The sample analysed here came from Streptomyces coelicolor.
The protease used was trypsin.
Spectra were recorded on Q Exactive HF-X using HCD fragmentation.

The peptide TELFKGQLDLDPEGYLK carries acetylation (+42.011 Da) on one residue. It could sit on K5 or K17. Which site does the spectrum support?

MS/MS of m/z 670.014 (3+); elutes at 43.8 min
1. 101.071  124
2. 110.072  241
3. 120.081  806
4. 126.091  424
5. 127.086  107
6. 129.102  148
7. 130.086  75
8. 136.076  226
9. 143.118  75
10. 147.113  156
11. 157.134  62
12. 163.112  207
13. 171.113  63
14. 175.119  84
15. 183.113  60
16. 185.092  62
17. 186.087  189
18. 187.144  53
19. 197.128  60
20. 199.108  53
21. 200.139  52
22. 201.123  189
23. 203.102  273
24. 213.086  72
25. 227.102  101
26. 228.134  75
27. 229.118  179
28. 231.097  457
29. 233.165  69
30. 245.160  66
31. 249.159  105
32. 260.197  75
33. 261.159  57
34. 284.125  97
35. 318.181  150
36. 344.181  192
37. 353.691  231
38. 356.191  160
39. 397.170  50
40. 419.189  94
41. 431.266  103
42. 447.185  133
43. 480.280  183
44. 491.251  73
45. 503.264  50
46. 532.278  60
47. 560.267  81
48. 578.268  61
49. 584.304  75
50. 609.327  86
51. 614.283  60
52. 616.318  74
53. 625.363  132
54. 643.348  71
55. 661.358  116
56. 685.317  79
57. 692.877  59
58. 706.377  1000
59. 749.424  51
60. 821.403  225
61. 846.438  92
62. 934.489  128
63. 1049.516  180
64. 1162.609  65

For y(6)(2+) at 353.691, y(6) at 706.377 and y(7) at 821.403, K5 gives a match and placement on K17 gives none. It sits on K5: TELFK[+42.0106]GQLDLDPEGYLK.

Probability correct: 99%
Peak assignments: y(6) = 706.377, imm(F) = 120.081, b(2) = 231.097, imm(K(ac)-17) = 126.091, a(2) = 203.102, y(6)(2+) = 353.691, imm(Y) = 136.076, y(7) = 821.403, b(3) = 344.181, int GQ = 186.087, int LD-28 = 201.123, y(4) = 480.280, y(9) = 1049.516, int LD = 229.118, int K[+42.0106]GQ = 356.191, y(1) = 147.113, int FK[+42.0106] = 318.181, y(1)-18 = 129.102, int PEGY = 447.185, y(8) = 934.489, imm(Q) = 101.071, b(5) = 661.358, int LFK[+42.0106] = 431.266, int PE = 227.102, int PEG = 284.125, b(7) = 846.438, y(5) = 609.327, int PEGYL = 560.267, imm(K(ac)) = 143.118, int K[+42.0106]G = 228.134, y(1)-17 = 130.086, y(2) = 260.197, b(4) = 491.251, b(2)-18 = 213.086, b(5)-18 = 643.348, int LF-28 = 233.165, y(10) = 1162.609, int LF = 261.159, int PE-28 = 199.108, int K[+42.0106]G-28 = 200.139, int FK[+42.0106]GQ = 503.264